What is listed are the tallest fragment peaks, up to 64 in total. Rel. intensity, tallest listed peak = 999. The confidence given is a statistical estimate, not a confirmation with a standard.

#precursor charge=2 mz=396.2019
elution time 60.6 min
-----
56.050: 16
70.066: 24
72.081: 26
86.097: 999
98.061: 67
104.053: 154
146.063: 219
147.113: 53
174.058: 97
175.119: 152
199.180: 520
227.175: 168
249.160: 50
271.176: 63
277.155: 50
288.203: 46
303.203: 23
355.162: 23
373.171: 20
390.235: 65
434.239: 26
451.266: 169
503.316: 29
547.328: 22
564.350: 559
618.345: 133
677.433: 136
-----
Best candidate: [+42.0106]-MDLSGVK
Confidence: firm, 99%
Other possibilities: none
Formula: C33H58N8O12S
Error: -0.3 ppm
Bond coverage: 5 of 6
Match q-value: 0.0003
Source protein: RNA-binding protein with serine-rich domain 1 (Rnps1, Q99M28)
Residues: 1-7
Measured neutral mass: 790.389 Da
Stretches of unproven order: G5-V6
Peaks accounted for: 72.081: immonium V; 86.097: immonium L/I; 104.053: immonium M; 146.063: a1; 147.113: y1; 174.058: b1; 303.203: y3; 373.171: internal-DLSG; 390.235: y4; 503.316: y5; 618.345: y6

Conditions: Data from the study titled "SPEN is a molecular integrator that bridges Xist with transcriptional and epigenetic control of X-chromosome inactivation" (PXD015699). Species sampled: Mus musculus. Enzymatic digestion was performed using trypsin. Instrument and fragmentation method: Q Exactive HF-X, HCD.